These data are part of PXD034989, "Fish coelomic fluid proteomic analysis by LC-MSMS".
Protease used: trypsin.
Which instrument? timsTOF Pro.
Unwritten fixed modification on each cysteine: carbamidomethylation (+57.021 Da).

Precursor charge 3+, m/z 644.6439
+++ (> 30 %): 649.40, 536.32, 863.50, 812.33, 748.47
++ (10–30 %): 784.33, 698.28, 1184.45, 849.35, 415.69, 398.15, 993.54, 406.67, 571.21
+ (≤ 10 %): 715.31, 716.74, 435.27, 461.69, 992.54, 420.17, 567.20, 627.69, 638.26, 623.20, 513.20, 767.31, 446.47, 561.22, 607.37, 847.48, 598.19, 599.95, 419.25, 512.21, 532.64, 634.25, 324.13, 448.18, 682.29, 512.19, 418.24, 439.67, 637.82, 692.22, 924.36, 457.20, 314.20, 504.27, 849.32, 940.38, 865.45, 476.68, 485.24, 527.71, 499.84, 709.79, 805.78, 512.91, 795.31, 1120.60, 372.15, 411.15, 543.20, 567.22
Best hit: TGEHSWNQEDVLTFLR
Confidence: firm
Competing matches: none found
Modified residues: none
Elemental formula: C85H126N24O28
Theoretical neutral mass: 1930.9173 Da
Mass error: -3.9 ppm
Bonds covered: 9 of 15
Measured neutral mass: 1930.910 Da
Matched peaks: y5 649.40; y4 536.32; y7 863.50; b7 812.33; y6 748.47; a7 784.33; b6 698.28; b10 1184.45; b7-17^2 398.15; b7^2 406.67; y3 435.27; b8-18^2 461.69; y8 992.54; b5 512.21; y3-17 418.24; b8 940.38; y9 1120.60